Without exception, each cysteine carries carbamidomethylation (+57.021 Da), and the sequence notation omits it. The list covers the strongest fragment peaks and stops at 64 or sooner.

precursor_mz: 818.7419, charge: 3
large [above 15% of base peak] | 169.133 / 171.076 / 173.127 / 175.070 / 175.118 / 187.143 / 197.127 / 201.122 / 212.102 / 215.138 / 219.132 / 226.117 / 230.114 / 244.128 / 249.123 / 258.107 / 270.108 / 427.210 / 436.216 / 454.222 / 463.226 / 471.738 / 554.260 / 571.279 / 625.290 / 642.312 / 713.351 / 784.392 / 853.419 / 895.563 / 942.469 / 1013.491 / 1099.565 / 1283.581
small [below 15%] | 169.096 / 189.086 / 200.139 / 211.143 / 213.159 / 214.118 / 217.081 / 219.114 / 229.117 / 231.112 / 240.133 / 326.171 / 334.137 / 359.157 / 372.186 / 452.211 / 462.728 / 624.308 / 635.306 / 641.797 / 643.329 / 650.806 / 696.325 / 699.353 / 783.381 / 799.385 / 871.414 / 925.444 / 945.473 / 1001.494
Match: QKDQAAAASAAADTISTLDAFTSSL 0.90
Molecular formula: C103H168N28O41; Calculated monoisotopic mass: 2453.1922 Da; Cleavages seen: 11 of 24
Interpreted peaks: 171.08 [internal ST-H2O], 175.07 [internal SS], 187.14 [internal TI-CO], 189.09 [internal ST], 197.13 [internal TI-H2O], 201.12 [y2-H2O], 212.10 [internal AAS-H2O], 214.12 [internal AAA], 215.14 [internal TI], 217.08 [internal DT], 219.13 [y2], 229.12 [internal LD], 230.11 [internal AAS], 231.11 [internal FT-H2O], 240.13 [b2-NH3], 244.13 [internal KD], 249.12 [internal FT], 258.11 [internal AAD], 334.14 [internal DAF], 372.19 [b3], 427.21 [b9-H2O²⁺], 436.22 [b9²⁺], 462.73 [b10-H2O²⁺], 463.23 [b10-NH3²⁺], 471.74 [b10²⁺], 554.26 [b5-NH3], 571.28 [b5], 624.31 [b6-H2O], 625.29 [b6-NH3], 641.80 [b14-H2O²⁺], 642.31 [b6], 650.81 [b14²⁺], 696.33 [b7-NH3], 713.35 [b7], 784.39 [b8], 853.42 [y8], 871.41 [b9], 925.44 [b10-NH3], 942.47 [b10], 1013.49 [b11], 1283.58 [b14-NH3]

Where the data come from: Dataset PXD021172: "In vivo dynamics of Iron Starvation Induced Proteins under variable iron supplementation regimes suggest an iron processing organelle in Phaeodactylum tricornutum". Taxonomy: Phaeodactylum tricornutum. Proteins were proteolysed with trypsin. Instrument | Q Exactive Plus.